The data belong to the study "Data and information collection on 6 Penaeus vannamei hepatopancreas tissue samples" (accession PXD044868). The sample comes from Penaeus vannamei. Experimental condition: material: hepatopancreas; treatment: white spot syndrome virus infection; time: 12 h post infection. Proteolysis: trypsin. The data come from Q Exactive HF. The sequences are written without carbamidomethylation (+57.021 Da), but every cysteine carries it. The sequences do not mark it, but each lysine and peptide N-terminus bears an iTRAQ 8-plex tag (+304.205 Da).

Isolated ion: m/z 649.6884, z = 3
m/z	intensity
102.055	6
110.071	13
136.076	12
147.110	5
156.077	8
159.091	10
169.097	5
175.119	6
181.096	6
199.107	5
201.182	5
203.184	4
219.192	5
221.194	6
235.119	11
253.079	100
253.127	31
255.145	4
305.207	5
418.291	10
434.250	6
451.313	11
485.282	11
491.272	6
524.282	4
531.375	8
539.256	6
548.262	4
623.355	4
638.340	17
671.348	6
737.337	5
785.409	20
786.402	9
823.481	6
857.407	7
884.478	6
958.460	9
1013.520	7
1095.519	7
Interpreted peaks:
- y1+, 156.077
- y2+, 253.127
- y5+, 524.282
- y6+, 623.355
- b1+, 434.250
- b2+, 491.272
- b3+, 638.340
- b4+, 785.409
- b5+, 884.478
- b6+, 1013.520
- y2-H2O+, 235.119
- imm(E), 102.055
- imm(H), 110.071
Match: EGFFVEPTIVTGLPH
ID confidence: secure
Not ruled out: none
PTMs: only the fixed ones
Molecular formula: C85[13C]7H139N20[15N]O25
Monoisotopic mass: 1946.0456 Da
Precursor mass error: -1.2 ppm
Intensity explained: 34%
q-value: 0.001
From protein: aldehyde dehydrogenase (NAD(+)) (C7M84_005178, A0A3R7PT34)
Protein's organism: Penaeus vannamei
Measured neutral mass: 1946.043 Da
Residues the ladder does not order: P7-I9, T11-L13